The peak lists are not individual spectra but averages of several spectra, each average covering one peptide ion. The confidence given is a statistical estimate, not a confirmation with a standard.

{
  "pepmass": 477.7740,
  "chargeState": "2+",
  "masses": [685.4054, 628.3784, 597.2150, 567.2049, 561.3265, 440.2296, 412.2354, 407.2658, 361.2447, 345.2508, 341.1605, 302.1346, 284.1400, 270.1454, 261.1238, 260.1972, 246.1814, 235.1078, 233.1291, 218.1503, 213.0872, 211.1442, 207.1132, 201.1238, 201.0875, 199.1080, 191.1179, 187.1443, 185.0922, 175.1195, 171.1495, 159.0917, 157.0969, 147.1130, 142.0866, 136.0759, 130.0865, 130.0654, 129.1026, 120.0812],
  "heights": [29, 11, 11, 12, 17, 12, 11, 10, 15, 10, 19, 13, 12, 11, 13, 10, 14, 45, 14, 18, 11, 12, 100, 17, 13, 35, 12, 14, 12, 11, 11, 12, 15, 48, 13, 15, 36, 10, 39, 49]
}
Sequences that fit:
1. [+27.9949]-IGAGPWVVK: 99%
Mods: formylation on the N-terminus | Elemental formula: C46H71N11O11 | Calculated monoisotopic mass: 953.5335 Da | Intensity explained: 37% | Bond coverage: 7 of 8 | From protein: Succinate--CoA ligase [ADP-forming] subunit beta (sucC, P0A836) | Location: 38-46
Peak labels:
129.1026: y1-H2O
130.0865: y1-NH3
142.0866: b1
147.1130: y1
159.0917: Imm-W
199.1080: b2
246.1814: y2
270.1454: b3
341.1605: internal GPW
345.2508: y3
440.2296: internal GPWV
628.3784: y5
685.4054: y6

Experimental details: This sample is of Escherichia coli origin. The experiment used HCD for fragmentation.